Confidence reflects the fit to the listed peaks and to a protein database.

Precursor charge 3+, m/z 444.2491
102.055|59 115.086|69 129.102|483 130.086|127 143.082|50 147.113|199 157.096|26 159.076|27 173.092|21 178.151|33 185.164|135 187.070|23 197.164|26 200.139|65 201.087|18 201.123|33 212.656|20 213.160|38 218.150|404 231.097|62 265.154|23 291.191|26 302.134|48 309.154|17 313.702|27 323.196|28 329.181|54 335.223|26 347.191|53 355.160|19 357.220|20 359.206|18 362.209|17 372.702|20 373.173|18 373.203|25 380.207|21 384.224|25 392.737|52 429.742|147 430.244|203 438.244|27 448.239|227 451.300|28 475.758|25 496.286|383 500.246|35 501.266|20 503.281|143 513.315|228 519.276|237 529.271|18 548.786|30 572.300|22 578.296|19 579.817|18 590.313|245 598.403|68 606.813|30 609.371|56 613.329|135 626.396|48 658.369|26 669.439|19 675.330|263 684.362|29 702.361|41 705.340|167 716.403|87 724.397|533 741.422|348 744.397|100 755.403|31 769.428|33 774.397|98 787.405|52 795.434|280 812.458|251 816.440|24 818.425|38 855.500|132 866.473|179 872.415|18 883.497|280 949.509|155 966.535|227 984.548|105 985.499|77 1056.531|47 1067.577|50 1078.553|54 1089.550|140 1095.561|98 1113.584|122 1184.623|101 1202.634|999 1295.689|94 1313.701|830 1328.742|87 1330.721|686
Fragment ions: 147.113 is y1+ +K | 218.150 is y2+ +A | 347.191 is y3+ +E | 448.239 is y4+ +T | 519.276 is y5+ +A | 590.313 is y6+ +A | 705.340 is y7+ +D | 818.425 is y8+ +I | 1089.550 is y10+ +RD | 1202.634 is y11+ +I | 513.315 is b4+ | 626.396 is b5+ +I | 313.702 is b5++ | 741.422 is b6+ +D | 812.458 is b7+ +A | 883.497 is b8+ +A | 984.548 is b9+ +T | 1113.584 is b10+ +E | 1184.623 is b11+ +A | 129.102 is y1-H2O+ | 130.086 is y1-NH3+ | 200.139 is y2-H2O+ | 201.123 is y2-NH3+ | 329.181 is y3-H2O+ | 501.266 is y5-H2O+ | 572.300 is y6-H2O+ | 496.286 is b4-NH3+ | 609.371 is b5-NH3+ | 724.397 is b6-NH3+ | 362.209 is b6-H2O++ | 795.434 is b7-NH3+ | 866.473 is b8-NH3+ | 966.535 is b9-H2O+ | 548.786 is b10-NH3++ | 598.403 is a5+ | 855.500 is a8+ | 438.244 is prec-H2O+++ | 1330.721 is prec+ | 115.086 is int(AA-CO) | 143.082 is int(AA) | 159.076 is int(DA-CO) | 173.092 is int(AT) | 187.070 is int(DA) | 201.087 is int(EA) | 231.097 is int(TE) | 302.134 is int(ATE) | 373.173 is int(AATE) | 500.246 is int(RDID) | 102.055 is immonium E
Interpretation: KIRDIDAATEAK 99%
Elemental formula: C56H99N17O20
Theoretical neutral mass: 1329.7252 Da
Explained intensity: 69%
Backbone bonds with an ion: 10 of 11
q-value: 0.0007
Protein's organism: Homo sapiens
Precursor neutral mass: 1329.725 Da
Order not fixed by the main ion series: R3-D4

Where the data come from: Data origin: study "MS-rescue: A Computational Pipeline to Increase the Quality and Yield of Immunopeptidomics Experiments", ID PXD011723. Sample origin: Homo sapiens. Detergent lysis, W6/32 anti-HLA class I immunoprecipitation, acid elution, reversed-phase prefractionation pooled into two fractions (odd/even), nano-UPLC-MS/MS on Orbitrap Fusion Lumos, unspecific cleavage, label-free. Protease: none. Mass spectrometer: Orbitrap Fusion Lumos.